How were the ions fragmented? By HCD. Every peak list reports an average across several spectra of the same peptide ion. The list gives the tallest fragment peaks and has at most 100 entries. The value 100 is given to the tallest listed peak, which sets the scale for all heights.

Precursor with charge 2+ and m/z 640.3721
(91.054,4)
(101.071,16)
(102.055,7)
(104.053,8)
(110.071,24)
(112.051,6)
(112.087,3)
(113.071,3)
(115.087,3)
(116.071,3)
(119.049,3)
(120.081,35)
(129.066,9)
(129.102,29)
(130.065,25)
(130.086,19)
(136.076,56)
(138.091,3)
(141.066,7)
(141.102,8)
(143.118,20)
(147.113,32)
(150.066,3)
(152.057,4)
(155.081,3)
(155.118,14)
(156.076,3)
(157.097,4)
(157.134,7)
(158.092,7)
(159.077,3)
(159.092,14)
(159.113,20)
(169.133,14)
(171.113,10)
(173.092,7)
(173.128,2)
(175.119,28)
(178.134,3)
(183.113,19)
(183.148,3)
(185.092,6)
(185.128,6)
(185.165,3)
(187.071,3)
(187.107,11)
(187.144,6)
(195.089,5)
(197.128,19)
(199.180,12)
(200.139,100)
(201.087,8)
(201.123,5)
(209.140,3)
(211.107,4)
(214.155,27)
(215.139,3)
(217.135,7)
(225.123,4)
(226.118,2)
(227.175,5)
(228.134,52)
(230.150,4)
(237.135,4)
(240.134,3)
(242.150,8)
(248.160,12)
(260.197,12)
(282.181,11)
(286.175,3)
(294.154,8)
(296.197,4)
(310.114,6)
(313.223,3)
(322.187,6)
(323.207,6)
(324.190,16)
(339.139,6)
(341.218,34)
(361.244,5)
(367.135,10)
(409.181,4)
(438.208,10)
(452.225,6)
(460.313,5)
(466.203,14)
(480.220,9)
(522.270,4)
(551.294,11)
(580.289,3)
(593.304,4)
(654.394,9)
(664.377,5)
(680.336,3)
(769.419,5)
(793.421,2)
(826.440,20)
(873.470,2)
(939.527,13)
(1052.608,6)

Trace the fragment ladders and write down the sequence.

The precursor m/z of 640.3721 at charge 2+ translates to a neutral mass of 1278.730 Da.

y ions in order from the C-terminus, measured from water plus a proton (19.018):
y1 147.113: +128.095 = K
y2 248.160: +101.047 = T
y3 361.244: +113.084 = L/I
y4 460.313: +99.069 = V
y6 654.394: +194.081 = a gap consistent with G + H
y7 769.419: +115.025 = perhaps D
y8 826.440: +57.021 = G
y9 939.527: +113.087 = L/I
y10 1052.608: +113.081 = L/I
The last y ion falls 227.13 short of MH+, which corresponds to a gap consistent with A + R, or L/I + N, or Q + V

From the N-terminus, the b series, with one proton (1.007) as its origin:
b2 228.134: +227.127 = a gap consistent with A + R, or L/I + N, or Q + V
b3 341.218: +113.084 = L/I

The steps fix <gap 227.127>LLG<gap 115.025><gap 194.081>VLTK, where a mass stands for residues that they leave open. L stands for leucine or isoleucine, which have the same mass.

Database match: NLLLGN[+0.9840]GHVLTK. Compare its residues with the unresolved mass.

227.127 Da is NL, whose residues add up to 227.127.
115.025 Da is N[+0.9840], whose residues add up to 115.027.
194.081 Da is GH, whose residues add up to 194.080.
Calculated mass 1278.730 Da; observed 1278.730 Da.

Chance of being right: 0.99
Assigned peaks: a2 200.14 | b2 228.13 | b3 341.22 | y1 147.11 | y1-H2O 129.10 | immonium H 110.07 | y8 826.44 | y1-NH3 130.09 | b3-NH3 324.19 | y9 939.53 | y2 248.16 | internal-GN[+0.9840]GH 367.14 | y6 654.39 | internal-GHV 294.15 | b3-H2O 323.21 | internal-N[+0.9840]GH 310.11 | y10 1052.61 | y7 769.42 | y3 361.24 | y4 460.31 | internal-N[+0.9840]GHV 409.18 | y2-H2O 230.15 | b2-NH3 211.11 | a3 313.22